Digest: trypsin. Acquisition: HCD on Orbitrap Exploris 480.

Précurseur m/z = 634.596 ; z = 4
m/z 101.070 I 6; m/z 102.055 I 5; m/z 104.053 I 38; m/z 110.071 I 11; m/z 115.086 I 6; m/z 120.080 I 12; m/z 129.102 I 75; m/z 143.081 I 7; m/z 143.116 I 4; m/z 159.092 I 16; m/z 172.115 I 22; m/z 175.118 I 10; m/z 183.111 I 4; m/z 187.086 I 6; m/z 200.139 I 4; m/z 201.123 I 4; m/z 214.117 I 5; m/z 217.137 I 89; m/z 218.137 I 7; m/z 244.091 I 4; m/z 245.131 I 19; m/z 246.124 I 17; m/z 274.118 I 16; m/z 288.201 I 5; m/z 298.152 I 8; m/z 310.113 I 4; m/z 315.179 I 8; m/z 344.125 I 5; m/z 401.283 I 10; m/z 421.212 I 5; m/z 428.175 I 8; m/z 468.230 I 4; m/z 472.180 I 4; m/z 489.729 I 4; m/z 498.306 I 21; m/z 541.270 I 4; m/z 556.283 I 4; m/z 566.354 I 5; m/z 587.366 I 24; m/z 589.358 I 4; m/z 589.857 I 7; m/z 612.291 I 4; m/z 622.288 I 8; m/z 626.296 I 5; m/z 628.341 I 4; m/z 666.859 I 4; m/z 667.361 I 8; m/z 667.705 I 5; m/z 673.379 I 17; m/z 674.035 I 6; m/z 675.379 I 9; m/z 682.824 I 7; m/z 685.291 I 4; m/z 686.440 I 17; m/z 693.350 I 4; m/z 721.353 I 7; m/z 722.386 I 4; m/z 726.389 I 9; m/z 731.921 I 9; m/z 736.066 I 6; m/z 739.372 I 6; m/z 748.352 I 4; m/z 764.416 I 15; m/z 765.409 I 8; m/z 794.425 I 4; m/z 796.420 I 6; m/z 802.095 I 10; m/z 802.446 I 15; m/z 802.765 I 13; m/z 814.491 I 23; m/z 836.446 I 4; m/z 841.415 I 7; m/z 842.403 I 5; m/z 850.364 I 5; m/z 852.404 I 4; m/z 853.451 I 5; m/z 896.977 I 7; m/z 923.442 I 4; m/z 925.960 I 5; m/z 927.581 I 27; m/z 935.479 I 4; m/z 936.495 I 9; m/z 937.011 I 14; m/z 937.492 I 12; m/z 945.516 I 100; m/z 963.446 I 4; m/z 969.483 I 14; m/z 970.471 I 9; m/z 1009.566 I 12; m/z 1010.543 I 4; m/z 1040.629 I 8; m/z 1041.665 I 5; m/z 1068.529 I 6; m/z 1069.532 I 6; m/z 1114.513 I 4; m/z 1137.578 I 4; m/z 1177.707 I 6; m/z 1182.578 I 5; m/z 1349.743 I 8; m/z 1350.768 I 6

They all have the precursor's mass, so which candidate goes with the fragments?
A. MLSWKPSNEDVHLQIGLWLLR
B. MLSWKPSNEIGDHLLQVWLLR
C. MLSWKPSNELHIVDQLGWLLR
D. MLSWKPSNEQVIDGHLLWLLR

Answer: B

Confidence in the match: almost certain
What each peak is: 101.070 -> immonium Q; 102.055 -> immonium E; 104.053 -> immonium M; 110.071 -> immonium H; 159.092 -> immonium W; 175.118 -> y(1); 183.111 -> internal LS-H2O; 201.123 -> internal LS; 217.137 -> a(2); 218.137 -> a(2)+i; 244.091 -> internal NE; 245.131 -> b(2); 246.124 -> internal SW-CO; 274.118 -> internal SW; 288.201 -> y(2); 310.113 -> internal GDH; 315.179 -> internal WK; 401.283 -> y(3); 428.175 -> internal PSNE; 587.366 -> y(4); 589.358 -> y(9)^2; 673.379 -> y(17)^3; 675.379 -> y(11)^2; 686.440 -> y(5); 731.921 -> y(12)^2; 748.352 -> b(13)^2; 764.416 -> y(19)^3; 802.095 -> y(20)^3; 814.491 -> y(6); 896.977 -> y(15)^2; 927.581 -> y(7); 936.495 -> y(16)-H2O^2; 937.011 -> y(16)-NH3^2; 945.516 -> y(16)^2; 1009.566 -> y(17)^2; 1177.707 -> y(9); 1349.743 -> y(11)